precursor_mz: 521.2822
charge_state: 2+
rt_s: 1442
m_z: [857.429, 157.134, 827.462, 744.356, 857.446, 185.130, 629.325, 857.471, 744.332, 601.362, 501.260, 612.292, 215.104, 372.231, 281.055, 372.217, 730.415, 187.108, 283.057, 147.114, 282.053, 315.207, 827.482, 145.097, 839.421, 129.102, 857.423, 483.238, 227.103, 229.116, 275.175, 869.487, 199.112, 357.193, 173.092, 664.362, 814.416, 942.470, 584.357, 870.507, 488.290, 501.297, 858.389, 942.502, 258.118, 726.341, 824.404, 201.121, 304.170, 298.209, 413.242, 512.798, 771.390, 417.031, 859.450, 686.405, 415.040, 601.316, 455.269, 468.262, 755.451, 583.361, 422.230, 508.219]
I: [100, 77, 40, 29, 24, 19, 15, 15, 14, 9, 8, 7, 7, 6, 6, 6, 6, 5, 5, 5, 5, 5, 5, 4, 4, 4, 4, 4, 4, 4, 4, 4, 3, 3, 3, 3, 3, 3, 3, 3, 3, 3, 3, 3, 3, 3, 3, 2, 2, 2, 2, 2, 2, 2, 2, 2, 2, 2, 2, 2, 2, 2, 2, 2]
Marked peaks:
y(1)-H2O	129.102
y(1)	147.114
a(2)	157.134
b(2)	185.130
y(2)-NH3	201.121
b(3)	298.209
y(3)	315.207
y(4)	372.231
b(4)	413.242
y(5)	501.260
y(6)-NH3	612.292
y(6)	629.325
y(7)-H2O	726.341
y(7)	744.356
b(8)	824.404
y(8)-H2O	839.421
y(8)	857.429
Possible sequences:
1. AILDQEGPAK [99%]
Elemental formula: C45H76N12O16
Theoretical neutral mass: 1040.5502 Da
Precursor error: -0.4 ppm
Cleavages seen: 8 of 9
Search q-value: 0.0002
Protein: Tektin (TEKT1, H2QC16)
Organism: Pan troglodytes

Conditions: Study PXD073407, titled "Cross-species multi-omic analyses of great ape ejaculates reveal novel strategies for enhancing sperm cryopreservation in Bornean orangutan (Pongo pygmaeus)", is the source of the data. The study's record names Pan troglodytes and Pongo pygmaeus. Protease used: trypsin. Instrument: Orbitrap Fusion.